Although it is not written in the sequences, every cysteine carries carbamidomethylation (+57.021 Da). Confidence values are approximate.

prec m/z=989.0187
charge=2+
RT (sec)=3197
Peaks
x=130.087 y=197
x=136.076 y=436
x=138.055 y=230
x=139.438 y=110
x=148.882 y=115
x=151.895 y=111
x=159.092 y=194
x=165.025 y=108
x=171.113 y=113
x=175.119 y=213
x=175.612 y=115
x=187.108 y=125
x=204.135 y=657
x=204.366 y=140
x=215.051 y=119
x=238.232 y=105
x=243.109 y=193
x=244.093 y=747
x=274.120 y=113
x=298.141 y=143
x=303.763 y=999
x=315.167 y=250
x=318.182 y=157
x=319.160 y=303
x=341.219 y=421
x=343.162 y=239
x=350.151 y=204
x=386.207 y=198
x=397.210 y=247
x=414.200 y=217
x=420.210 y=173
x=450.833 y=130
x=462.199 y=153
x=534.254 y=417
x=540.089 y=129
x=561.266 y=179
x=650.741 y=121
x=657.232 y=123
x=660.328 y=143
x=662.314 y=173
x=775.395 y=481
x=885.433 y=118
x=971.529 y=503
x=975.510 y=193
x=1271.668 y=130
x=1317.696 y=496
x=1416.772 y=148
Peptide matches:
#1 AGDVAFVKDVTVLQNTDGK [99%]
Precursor error: +0.7 ppm
Intensity explained: 52%
Cleavages seen: 12 of 18
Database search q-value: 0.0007
From protein: Lactotransferrin (LTF, O77811)
Position in protein: 543-561
Protein's organism: Equus caballus
Observed mass: 1976.023 Da
Stretches of unproven order: A1-D3, K8-V10, T11-V12, G18-K19
Ions assigned:
b(3)	244.09
y(2)	204.14
y(12)	1317.70
y(7)	775.40
int(VLQ)	341.22
y(5)	534.25
y(3)	319.16
a(4)	315.17
b(4)	343.16
b(5)	414.20
y(1)-NH3	130.09
y(9)	975.51
int(QN)	243.11
b(6)	561.27
y(6)	662.31
y(4)	420.21
int(VAF)	318.18
y(13)	1416.77
y(2)-NH3	187.11
int(VA)	171.11

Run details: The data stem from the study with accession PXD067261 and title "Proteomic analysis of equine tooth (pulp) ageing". The specimen is from Equus caballus. Sample details: material: dental pulp of cheek tooth; extract: guanidine hydrochloride extract. Proteolytic enzyme: trypsin. MS/MS acquired on Q Exactive HF.